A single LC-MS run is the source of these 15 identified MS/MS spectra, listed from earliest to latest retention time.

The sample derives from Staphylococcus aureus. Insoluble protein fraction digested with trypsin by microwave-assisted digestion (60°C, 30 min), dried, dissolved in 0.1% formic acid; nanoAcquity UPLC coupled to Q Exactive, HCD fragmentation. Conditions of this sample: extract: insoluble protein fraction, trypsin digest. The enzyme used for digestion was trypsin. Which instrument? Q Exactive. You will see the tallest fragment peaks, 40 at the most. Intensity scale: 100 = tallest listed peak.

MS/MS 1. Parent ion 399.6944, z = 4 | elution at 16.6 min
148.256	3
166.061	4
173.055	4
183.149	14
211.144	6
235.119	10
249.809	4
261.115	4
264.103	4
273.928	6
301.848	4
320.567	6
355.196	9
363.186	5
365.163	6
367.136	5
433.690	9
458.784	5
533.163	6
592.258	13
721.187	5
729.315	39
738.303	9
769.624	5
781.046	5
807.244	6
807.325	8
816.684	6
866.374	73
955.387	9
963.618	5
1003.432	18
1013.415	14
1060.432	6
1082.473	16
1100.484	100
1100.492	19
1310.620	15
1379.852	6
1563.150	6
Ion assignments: [(1100.48, "y9"), (866.37, "y7"), (729.32, "y6"), (1003.43, "y8"), (1082.47, "y9-H2O"), (1310.62, "y11"), (183.15, "PI-CO internal"), (592.26, "y5"), (235.12, "PH internal"), (738.30, "PHHHND internal"), (433.69, "y7^2"), (365.16, "y6^2"), (211.14, "PI internal"), (367.14, "HND internal"), (363.19, "y3"), (173.06, "GD internal")]
Peptide matches: {"LGDPIPHHHNDSEK": 0.99}
PTMs: none
Monoisotopic mass: 1594.7488 Da
Error: -0.2 ppm
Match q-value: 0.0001
Observed mass: 1594.748 Da
Residues whose order the peaks leave open: L1-D3, P4-I5, N10-D11, S12-K14

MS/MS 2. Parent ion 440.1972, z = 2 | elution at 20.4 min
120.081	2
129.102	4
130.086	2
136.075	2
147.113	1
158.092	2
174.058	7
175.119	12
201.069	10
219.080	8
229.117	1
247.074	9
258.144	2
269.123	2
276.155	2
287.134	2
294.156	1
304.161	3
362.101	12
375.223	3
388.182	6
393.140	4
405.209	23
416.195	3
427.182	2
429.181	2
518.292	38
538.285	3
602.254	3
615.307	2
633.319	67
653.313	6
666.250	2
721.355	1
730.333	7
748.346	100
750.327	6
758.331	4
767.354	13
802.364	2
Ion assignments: [(748.35, "y6"), (633.32, "y5"), (518.29, "y4"), (405.21, "y3"), (362.10, "b3"), (175.12, "y1"), (247.07, "b2"), (219.08, "a2"), (730.33, "y6-H2O"), (388.18, "y3-NH3"), (304.16, "y2"), (615.31, "y5-H2O"), (287.13, "y2-NH3"), (158.09, "y1-NH3"), (229.12, "DL internal")]
Peptide matches: {"MDDLTER": 0.99}
PTMs: none
Monoisotopic mass: 878.3804 Da
Error: -0.6 ppm
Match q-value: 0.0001
Observed mass: 878.380 Da
Residues whose order the peaks leave open: none

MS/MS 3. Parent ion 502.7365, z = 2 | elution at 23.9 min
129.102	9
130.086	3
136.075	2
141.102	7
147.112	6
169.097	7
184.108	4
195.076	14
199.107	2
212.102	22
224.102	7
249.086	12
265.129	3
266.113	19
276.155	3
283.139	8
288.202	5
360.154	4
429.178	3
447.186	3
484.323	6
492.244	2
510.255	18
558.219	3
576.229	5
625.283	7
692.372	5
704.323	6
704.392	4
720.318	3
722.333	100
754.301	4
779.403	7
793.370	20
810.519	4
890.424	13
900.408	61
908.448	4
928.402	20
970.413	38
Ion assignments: [(722.33, "y6"), (212.10, "b2"), (793.37, "y7"), (266.11, "b3-NH3"), (510.26, "y4"), (195.08, "b2-NH3"), (890.42, "y8"), (129.10, "y1-H2O"), (283.14, "b3"), (625.28, "y5"), (169.10, "PA internal"), (141.10, "PA-CO internal"), (704.32, "y6-H2O"), (147.11, "y1"), (576.23, "PDFSE internal"), (184.11, "a2"), (360.15, "PDF internal"), (130.09, "y1-NH3"), (276.16, "y2"), (447.19, "PDFS internal"), (265.13, "b3-H2O"), (492.24, "y4-H2O")]
Peptide matches: {"NPAPDFSEK": 0.99}
PTMs: none
Monoisotopic mass: 1003.4611 Da
Error: -2.6 ppm
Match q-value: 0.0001
Observed mass: 1003.458 Da
Residues whose order the peaks leave open: F6-S7

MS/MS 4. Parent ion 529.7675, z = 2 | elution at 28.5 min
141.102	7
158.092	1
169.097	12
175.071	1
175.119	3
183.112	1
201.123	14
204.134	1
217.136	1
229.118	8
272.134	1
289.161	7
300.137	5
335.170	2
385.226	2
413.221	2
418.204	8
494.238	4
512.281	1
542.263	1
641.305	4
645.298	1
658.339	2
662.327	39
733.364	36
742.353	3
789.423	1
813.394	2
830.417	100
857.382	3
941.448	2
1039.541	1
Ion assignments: [(830.42, "y7"), (662.33, "y5"), (733.36, "y6"), (201.12, "a2"), (169.10, "PA internal"), (229.12, "b2"), (418.20, "y3"), (141.10, "PA-CO internal"), (289.16, "y2"), (300.14, "PAM internal"), (175.12, "y1"), (941.45, "y8-H2O"), (813.39, "y7-NH3"), (413.22, "PAMI internal"), (542.26, "PAMIE internal"), (158.09, "y1-NH3"), (645.30, "y5-NH3"), (272.13, "y2-NH3")]
Peptide matches: {"VEPAMIENR": 0.99}
PTMs: none
Monoisotopic mass: 1057.5226 Da
Error: -2.1 ppm
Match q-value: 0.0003
Observed mass: 1057.520 Da
Residues whose order the peaks leave open: V1-E2, M5-I6

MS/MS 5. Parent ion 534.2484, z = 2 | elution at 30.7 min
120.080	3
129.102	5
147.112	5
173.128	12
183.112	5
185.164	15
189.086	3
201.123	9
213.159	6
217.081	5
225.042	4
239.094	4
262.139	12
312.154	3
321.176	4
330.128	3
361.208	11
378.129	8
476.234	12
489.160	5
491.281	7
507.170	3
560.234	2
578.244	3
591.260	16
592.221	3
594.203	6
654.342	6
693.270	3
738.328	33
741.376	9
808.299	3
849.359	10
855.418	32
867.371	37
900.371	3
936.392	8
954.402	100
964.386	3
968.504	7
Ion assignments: [(954.40, "y8"), (867.37, "y7"), (738.33, "y6"), (591.26, "y5"), (476.23, "y4"), (262.14, "y2"), (173.13, "a2"), (361.21, "y3"), (849.36, "y7-H2O"), (201.12, "b2"), (378.13, "FDD internal"), (936.39, "y8-H2O"), (217.08, "SE internal"), (183.11, "b2-H2O"), (147.11, "y1"), (129.10, "y1-H2O"), (189.09, "SE-CO internal"), (507.17, "EFDD internal"), (312.15, "b3-H2O"), (330.13, "DDV internal"), (120.08, "imm F")]
Peptide matches: {"ISEFDDVDK": 0.99}
PTMs: none
Monoisotopic mass: 1066.4819 Da
Error: +0.4 ppm
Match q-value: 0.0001
Observed mass: 1066.482 Da
Residues whose order the peaks leave open: none
Probable second peptide in the scan: VLNSYGLSSK (2+), giving b2 213.16, y3 321.18, y5 491.28, y6 654.34, y7 741.38, y8 855.42, y9 968.50

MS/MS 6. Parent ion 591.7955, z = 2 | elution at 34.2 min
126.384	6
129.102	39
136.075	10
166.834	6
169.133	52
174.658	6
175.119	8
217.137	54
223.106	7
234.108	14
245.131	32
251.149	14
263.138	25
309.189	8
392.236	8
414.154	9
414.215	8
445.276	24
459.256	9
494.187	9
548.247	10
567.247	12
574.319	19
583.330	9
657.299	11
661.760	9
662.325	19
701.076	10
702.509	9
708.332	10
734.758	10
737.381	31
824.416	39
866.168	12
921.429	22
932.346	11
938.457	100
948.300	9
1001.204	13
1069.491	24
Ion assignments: [(938.46, "y8"), (217.14, "a2"), (824.42, "y7"), (129.10, "y1-H2O"), (245.13, "b2"), (737.38, "y6"), (1069.49, "y9"), (445.28, "y4"), (921.43, "y8-NH3"), (574.32, "y5"), (136.08, "imm Y"), (494.19, "NSYE internal")]
Peptide matches: {"LMNSYELNAK": 0.99}
PTMs: none
Monoisotopic mass: 1181.5751 Da
Error: +1.2 ppm
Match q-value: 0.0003
Observed mass: 1181.576 Da
Residues whose order the peaks leave open: L7-K10

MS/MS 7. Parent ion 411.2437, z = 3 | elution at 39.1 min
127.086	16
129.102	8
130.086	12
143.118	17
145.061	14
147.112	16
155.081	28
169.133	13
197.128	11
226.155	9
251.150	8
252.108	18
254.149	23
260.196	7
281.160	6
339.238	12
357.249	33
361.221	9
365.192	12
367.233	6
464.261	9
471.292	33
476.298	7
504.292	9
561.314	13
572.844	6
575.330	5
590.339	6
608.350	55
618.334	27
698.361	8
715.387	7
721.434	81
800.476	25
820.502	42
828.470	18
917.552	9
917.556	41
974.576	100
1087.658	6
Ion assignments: [(974.58, "y9"), (721.43, "y6"), (608.35, "y5"), (820.50, "y7"), (917.56, "y8"), (471.29, "y4"), (357.25, "y3"), (155.08, "GP internal"), (254.15, "GPV internal"), (252.11, "HN internal"), (127.09, "GP-CO internal"), (147.11, "y1"), (145.06, "b2"), (561.31, "PVIHN internal"), (169.13, "PV-CO internal"), (130.09, "y1-NH3"), (365.19, "IHN internal"), (339.24, "y3-H2O"), (197.13, "PV internal"), (464.26, "VIHN internal"), (361.22, "y6^2"), (129.10, "y1-H2O"), (251.15, "IH internal"), (260.20, "y2"), (367.23, "IGPV internal"), (572.84, "y11^2"), (1087.66, "y10")]
Peptide matches: {"SGIGPVIHNPIK": 0.99}
PTMs: none
Monoisotopic mass: 1230.7085 Da
Error: +0.7 ppm
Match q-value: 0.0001
Observed mass: 1230.709 Da
Residues whose order the peaks leave open: none

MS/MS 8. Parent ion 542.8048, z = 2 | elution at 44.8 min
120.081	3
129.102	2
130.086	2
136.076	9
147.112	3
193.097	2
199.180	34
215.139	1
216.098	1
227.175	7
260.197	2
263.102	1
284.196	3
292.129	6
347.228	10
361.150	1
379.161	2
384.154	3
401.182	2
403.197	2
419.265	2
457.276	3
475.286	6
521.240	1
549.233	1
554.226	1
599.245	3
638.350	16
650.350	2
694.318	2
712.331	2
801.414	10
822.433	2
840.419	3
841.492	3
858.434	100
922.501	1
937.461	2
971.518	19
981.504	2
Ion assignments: [(858.43, "y7"), (199.18, "a2"), (971.52, "y8"), (638.35, "y5"), (347.23, "y3"), (801.41, "y6"), (136.08, "imm Y"), (227.18, "b2"), (475.29, "y4"), (292.13, "YQ internal"), (384.15, "GYY internal"), (840.42, "y7-H2O"), (284.20, "b3"), (457.28, "y4-H2O"), (147.11, "y1"), (129.10, "y1-H2O"), (379.16, "YQS internal"), (260.20, "y2"), (130.09, "y1-NH3"), (361.15, "YQS-H2O internal"), (216.10, "QS internal")]
Peptide matches: {"LLGYYQSLK": 0.99}
PTMs: none
Monoisotopic mass: 1083.5964 Da
Error: -1.3 ppm
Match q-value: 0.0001
Observed mass: 1083.595 Da
Residues whose order the peaks leave open: none

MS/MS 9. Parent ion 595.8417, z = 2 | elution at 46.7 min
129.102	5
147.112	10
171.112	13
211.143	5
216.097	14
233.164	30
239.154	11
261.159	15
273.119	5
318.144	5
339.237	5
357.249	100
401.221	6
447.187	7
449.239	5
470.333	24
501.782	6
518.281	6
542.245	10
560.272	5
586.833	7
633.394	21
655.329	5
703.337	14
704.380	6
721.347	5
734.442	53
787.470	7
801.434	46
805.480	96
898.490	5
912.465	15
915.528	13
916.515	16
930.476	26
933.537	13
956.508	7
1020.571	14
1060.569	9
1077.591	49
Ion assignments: [(357.25, "y3"), (805.48, "y7"), (734.44, "y6"), (1077.59, "y10"), (470.33, "y4"), (633.39, "y5"), (916.52, "y8-NH3"), (703.34, "b7-H2O"), (1020.57, "y9"), (216.10, "SQ internal"), (171.11, "b2"), (915.53, "y8-H2O"), (933.54, "y8"), (147.11, "y1"), (1060.57, "y10-NH3"), (787.47, "y7-H2O"), (586.83, "parent-H2O^2"), (501.78, "y9-H2O^2"), (129.10, "y1-H2O"), (339.24, "y3-H2O"), (211.14, "LP internal"), (721.35, "b7"), (273.12, "GSQ internal"), (449.24, "ATYL internal")]
Peptide matches: {"LGSQATYLPLK": 0.99}
PTMs: none
Monoisotopic mass: 1189.6707 Da
Error: -1.5 ppm
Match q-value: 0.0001
Observed mass: 1189.669 Da
Residues whose order the peaks leave open: P9-L10
Probable second peptide in the scan: FIEPSVEEIK (2+), giving b2 261.16, y4 518.28, y6 704.38, y7 801.43, y8 930.48

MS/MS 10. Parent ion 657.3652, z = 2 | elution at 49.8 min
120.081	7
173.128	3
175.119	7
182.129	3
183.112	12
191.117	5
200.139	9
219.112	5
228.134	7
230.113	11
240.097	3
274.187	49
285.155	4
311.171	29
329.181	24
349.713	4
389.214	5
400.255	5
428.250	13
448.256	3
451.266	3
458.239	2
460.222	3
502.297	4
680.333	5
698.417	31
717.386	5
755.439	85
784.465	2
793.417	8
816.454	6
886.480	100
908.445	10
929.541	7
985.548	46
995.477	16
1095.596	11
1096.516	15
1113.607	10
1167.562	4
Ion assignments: [(886.48, "y8"), (755.44, "y7"), (274.19, "y2"), (985.55, "y9"), (698.42, "y6"), (311.17, "b3-H2O"), (329.18, "b3"), (428.25, "b4"), (183.11, "b2-H2O"), (230.11, "TQ internal"), (1095.60, "y10-H2O"), (1113.61, "y10"), (200.14, "QV-CO internal"), (175.12, "y1"), (228.13, "QV internal"), (389.21, "y3"), (400.26, "a4"), (349.71, "y6^2"), (502.30, "y4"), (173.13, "a2"), (460.22, "TQVM internal")]
Peptide matches: {"VTQVMGPVIDVR": 0.99}
PTMs: none
Monoisotopic mass: 1312.7173 Da
Error: -1.1 ppm
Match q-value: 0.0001
Observed mass: 1312.716 Da
Residues whose order the peaks leave open: V1-T2, P7-V8
Probable second peptide in the scan: FATSDLNDLYR (2+), giving b2 219.11, y3 451.27, y5 680.33, y6 793.42, y7 908.45, y8 995.48, y10 1167.56

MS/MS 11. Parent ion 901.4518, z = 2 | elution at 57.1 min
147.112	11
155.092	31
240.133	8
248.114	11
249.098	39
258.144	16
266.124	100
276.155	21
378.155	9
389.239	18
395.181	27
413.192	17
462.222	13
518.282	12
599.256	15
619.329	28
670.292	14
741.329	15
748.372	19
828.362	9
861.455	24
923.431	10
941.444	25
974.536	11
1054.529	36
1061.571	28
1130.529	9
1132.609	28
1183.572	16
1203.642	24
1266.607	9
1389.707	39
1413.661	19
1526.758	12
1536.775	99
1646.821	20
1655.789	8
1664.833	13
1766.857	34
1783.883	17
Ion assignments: [(266.12, "b2"), (1536.78, "y14"), (1389.71, "y13"), (249.10, "b2-NH3"), (1054.53, "b10"), (619.33, "y5"), (1132.61, "y10"), (1061.57, "y9"), (395.18, "b3-H2O"), (941.44, "b9"), (861.46, "y7"), (1203.64, "y11"), (276.16, "y2"), (1646.82, "y15-H2O"), (748.37, "y6"), (1413.66, "b13"), (389.24, "y3"), (413.19, "b3"), (258.14, "y2-H2O"), (1183.57, "b11"), (741.33, "b7"), (599.26, "b5"), (670.29, "b6"), (462.22, "b9-H2O^2"), (1664.83, "y15"), (518.28, "y4"), (1526.76, "b14"), (147.11, "y1"), (248.11, "b2-H2O"), (974.54, "y8"), (923.43, "b9-H2O"), (1266.61, "b12-H2O"), (828.36, "b8"), (1655.79, "b15")]
Peptide matches: {"HQFGEAASLLETEIEK": 0.99}
PTMs: none
Monoisotopic mass: 1800.8894 Da
Error: -0.2 ppm
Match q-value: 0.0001
Observed mass: 1800.889 Da
Residues whose order the peaks leave open: G4-E5

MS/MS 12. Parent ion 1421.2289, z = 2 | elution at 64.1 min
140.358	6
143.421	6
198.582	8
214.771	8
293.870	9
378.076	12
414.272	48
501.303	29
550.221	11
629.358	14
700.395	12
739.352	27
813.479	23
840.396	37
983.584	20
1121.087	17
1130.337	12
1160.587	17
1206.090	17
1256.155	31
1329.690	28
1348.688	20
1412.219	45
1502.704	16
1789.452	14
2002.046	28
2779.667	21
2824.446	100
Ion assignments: [(414.27, "y4"), (1412.22, "parent-H2O^2"), (840.40, "b9"), (501.30, "y5"), (2002.05, "y19"), (739.35, "b8"), (813.48, "y8"), (983.58, "y10"), (1206.09, "b24-NH3^2"), (1502.70, "b15"), (629.36, "y6"), (700.40, "y7")]
Peptide matches: {"SPFGGGVHTPELHADNLEGILAQSPGLK": 0.90}
PTMs: none
Monoisotopic mass: 2840.4457 Da
Error: -0.9 ppm
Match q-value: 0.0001
Observed mass: 2840.443 Da
Residues whose order the peaks leave open: S1-H8, P10-D15, N16-E18, G19-I20, P25-K28

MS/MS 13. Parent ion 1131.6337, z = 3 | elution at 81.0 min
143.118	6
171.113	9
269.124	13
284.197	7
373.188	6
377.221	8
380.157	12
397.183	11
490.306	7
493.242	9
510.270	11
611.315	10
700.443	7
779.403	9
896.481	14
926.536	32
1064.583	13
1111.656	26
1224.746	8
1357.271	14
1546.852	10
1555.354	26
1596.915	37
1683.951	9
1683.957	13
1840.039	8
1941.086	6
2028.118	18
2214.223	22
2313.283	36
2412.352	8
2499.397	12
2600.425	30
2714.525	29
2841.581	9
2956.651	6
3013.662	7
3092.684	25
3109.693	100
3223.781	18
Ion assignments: [(3109.69, "y31"), (1596.92, "y14"), (2313.28, "y22"), (926.54, "y8"), (2600.43, "y25"), (1555.35, "y31^2"), (1111.66, "y10"), (3092.68, "y31-NH3"), (2214.22, "y21"), (2028.12, "y19"), (1357.27, "y26^2"), (269.12, "PGN internal"), (2499.40, "y24"), (397.18, "PGNGA internal"), (510.27, "PGNGAI internal"), (1546.85, "y31-NH3^2"), (1683.95, "y15"), (171.11, "b2"), (2841.58, "y28"), (1224.75, "y11"), (2412.35, "y23"), (377.22, "y3"), (1840.04, "y17"), (490.31, "y4"), (700.44, "y6"), (284.20, "b3"), (143.12, "a2"), (373.19, "PQF internal"), (1941.09, "y18")]
Peptide matches: {"GLLPGNGAITSVVSVSTGVSPQFIGKPEPIIMVK": 0.99}
PTMs: none
Monoisotopic mass: 3391.8789 Da
Error: +0.1 ppm
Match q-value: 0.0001
Observed mass: 3391.879 Da
Residues whose order the peaks leave open: G1-L2, P4-N6, G7-A8, S14-V15, G18-V19, P21-F23, G25-K26, P27-E28, P29-I30, M32-K34

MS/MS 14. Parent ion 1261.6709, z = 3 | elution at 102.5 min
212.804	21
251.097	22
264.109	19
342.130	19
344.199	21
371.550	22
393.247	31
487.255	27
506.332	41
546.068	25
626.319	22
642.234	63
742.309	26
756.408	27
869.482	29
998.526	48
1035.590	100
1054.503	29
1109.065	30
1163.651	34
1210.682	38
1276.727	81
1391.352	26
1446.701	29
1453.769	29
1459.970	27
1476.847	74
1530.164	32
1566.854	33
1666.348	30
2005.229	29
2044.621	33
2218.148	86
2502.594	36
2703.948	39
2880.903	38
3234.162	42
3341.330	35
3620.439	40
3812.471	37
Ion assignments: [(1035.59, "y9"), (1276.73, "y11"), (1476.85, "y13"), (642.23, "PQGDED internal"), (998.53, "b9"), (506.33, "y4"), (1210.68, "b11"), (1163.65, "y10"), (1566.85, "b14"), (393.25, "y3"), (1109.07, "y20^2"), (1453.77, "b13"), (487.26, "b4"), (344.20, "PFV internal")]
Peptide matches: {"ELPFVVNQALVDQLPQGDEDVSIIQGMIDLIFVK": 0.90}
PTMs: none
Monoisotopic mass: 3781.9852 Da
Error: +1.5 ppm
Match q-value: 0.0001
Observed mass: 3781.991 Da
Residues whose order the peaks leave open: E1-F4, V5-A9, L10-V11, D12-Q13, P15-V21, S22-I23, G26-L30, F32-K34

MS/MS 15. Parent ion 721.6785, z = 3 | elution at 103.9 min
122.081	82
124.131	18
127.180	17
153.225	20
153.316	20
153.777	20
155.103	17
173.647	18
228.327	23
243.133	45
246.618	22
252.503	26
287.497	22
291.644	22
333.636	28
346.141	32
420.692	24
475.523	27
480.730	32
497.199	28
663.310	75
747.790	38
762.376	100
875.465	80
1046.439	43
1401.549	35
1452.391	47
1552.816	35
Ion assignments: [(762.38, "y6"), (875.47, "y7"), (663.31, "y5"), (1046.44, "b9"), (346.14, "b3")]
Peptide matches: {"VDMVDDEELLELVEMEVR": 0.90}
PTMs: none
Monoisotopic mass: 2162.0123 Da
Error: +0.6 ppm
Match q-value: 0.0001
Observed mass: 2162.014 Da
Residues whose order the peaks leave open: V1-M3, V4-L9, L10-E11, E14-R18